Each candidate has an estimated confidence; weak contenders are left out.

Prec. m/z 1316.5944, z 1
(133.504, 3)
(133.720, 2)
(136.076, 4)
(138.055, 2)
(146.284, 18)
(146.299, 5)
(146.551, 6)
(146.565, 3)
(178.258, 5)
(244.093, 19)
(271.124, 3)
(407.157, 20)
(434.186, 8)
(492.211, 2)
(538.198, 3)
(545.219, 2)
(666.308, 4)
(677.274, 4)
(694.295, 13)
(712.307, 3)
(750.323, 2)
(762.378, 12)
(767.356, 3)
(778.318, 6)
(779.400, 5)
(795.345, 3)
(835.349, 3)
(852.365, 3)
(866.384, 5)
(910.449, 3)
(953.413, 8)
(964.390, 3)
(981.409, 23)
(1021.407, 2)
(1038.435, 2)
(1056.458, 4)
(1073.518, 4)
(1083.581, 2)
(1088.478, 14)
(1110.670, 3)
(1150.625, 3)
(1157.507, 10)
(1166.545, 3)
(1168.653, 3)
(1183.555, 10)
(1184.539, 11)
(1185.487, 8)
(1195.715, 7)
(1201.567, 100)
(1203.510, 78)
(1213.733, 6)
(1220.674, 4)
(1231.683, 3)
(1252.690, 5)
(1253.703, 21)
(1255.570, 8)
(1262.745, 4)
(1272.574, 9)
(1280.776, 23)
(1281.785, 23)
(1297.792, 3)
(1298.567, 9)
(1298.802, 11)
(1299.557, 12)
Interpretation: DQYMRTGEGFL
Probability: 99%
Calculated monoisotopic mass: 1315.5867 Da; Precursor error: +0.3 ppm; Intensity explained: 49%; Cleavages seen: 10 of 10; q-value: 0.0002; Neutral mass: 1315.587 Da
Annotated peaks: [(136.076, "immonium Y"), (244.093, "b2"), (407.157, "b3"), (538.198, "b4"), (677.274, "b5-NH3"), (694.295, "b5"), (762.378, "y7-NH3"), (767.356, "a6"), (778.318, "b6-NH3"), (779.400, "y7"), (795.345, "b6"), (835.349, "b7-NH3"), (852.365, "b7"), (910.449, "y8"), (953.413, "a8"), (964.390, "b8-NH3"), (981.409, "b8"), (1021.407, "b9-NH3"), (1038.435, "b9"), (1073.518, "y9"), (1157.507, "a10"), (1183.555, "y10-H2O"), (1184.539, "y10-NH3"), (1185.487, "b10"), (1201.567, "y10"), (1298.567, "parent-H2O"), (1299.557, "parent-NH3")]

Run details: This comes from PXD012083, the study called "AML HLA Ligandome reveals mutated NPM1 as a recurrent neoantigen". The sample derives from Homo sapiens. The sample: clinical group: acute myeloid leukemia; extract: HLA-bound peptides (immunoprecipitation). No enzymatic digestion preceded the measurement of these peptides. Which fragmentation method? HCD.